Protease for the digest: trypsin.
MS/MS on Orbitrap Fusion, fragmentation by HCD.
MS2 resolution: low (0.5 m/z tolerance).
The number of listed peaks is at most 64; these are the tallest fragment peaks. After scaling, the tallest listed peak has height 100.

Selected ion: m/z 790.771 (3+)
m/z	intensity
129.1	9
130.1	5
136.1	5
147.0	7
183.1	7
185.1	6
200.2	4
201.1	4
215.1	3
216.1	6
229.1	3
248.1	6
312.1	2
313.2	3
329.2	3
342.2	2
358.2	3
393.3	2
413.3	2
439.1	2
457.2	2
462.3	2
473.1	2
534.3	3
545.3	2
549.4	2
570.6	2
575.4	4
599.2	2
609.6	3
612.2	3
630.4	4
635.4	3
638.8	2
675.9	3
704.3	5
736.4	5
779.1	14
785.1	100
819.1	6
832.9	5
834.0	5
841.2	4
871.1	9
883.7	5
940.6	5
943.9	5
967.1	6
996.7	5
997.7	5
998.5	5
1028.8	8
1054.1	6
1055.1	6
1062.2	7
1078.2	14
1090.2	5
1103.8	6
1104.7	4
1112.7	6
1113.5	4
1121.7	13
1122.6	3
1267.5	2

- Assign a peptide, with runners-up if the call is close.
  QSVEADINGLRRVLDELTLTK
Certainty: 99%
Alternative assignments: none

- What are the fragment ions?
  147.0 = y1 +K; 248.1 = y2 +T; 462.3 = y4 +TL; 575.4 = y5 +L; 704.3 = y6 +E; 871.1 = y15++; 1028.8 = y18++ +EAD; 1078.2 = y19++ +V; 1121.7 = y20++ +S; 216.1 = b2 +QS; 630.4 = b6; 834.0 = b15++; 1062.2 = b19++; 129.1 = y1-H2O; 612.2 = b6-H2O; 785.1 = parent-H2O+++

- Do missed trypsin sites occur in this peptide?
  No cut occurred after R11 and R12, so the count is 2.

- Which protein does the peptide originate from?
  Keratin, type I cytoskeletal 10 (KRT10, P13645, Homo sapiens), residues 246 to 266.